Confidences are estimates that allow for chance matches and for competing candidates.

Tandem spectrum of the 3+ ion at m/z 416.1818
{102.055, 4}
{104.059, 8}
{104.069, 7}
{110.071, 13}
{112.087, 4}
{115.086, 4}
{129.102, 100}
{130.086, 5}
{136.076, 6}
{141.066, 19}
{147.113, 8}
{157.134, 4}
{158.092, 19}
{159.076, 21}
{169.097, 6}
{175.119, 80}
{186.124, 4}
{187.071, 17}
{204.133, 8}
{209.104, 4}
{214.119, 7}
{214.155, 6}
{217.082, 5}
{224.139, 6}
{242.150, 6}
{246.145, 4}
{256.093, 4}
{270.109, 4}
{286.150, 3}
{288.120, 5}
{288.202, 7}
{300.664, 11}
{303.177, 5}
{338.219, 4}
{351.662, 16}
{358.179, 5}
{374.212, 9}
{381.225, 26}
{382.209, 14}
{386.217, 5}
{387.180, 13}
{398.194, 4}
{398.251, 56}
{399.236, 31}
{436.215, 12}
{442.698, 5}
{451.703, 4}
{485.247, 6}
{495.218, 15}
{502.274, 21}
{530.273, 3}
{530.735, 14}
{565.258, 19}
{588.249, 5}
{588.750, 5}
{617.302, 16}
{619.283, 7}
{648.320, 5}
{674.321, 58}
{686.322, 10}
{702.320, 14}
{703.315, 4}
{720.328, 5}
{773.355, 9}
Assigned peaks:
175.12 y1 +R
436.22 y4 +SSS
565.26 y5 +E
702.32 y6 +H
351.66 y6++
773.36 y7 +A
387.18 y7++
451.70 y8++ +E
495.22 y9++ +S
530.74 y10++ +A
588.25 y11++ +D
187.07 b2 +AD
158.09 y1-NH3
442.70 y8-H2O++
159.08 a2
270.11 internal ASE-H2O
288.12 internal ASE
102.06 imm. E
110.07 imm. H
112.09 imm. R-NH3
588.75 y11++ isotope
Likeliest peptide: ADASEAHESSSR
Probability: 99%
Next best: n/a
Modifications: none
Elemental formula: C47H75N17O23
Error: +1.1 ppm
Intensity explained: 36%
Cleavages seen: 9 of 11
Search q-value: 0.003
From protein: Secretogranin-1 (CHGB, P05060)
Location: 90-101
Taxon: Homo sapiens
Neutral mass: 1245.524 Da
Order taken from the database: none

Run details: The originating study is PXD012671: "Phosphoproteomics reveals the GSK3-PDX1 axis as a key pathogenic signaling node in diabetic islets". Species in the dataset: Homo sapiens and Mus musculus. Sample conditions: material: pancreatic islets. The protein sample was treated with trypsin for digestion. MS2 spectra: HCD, acquired on Q Exactive.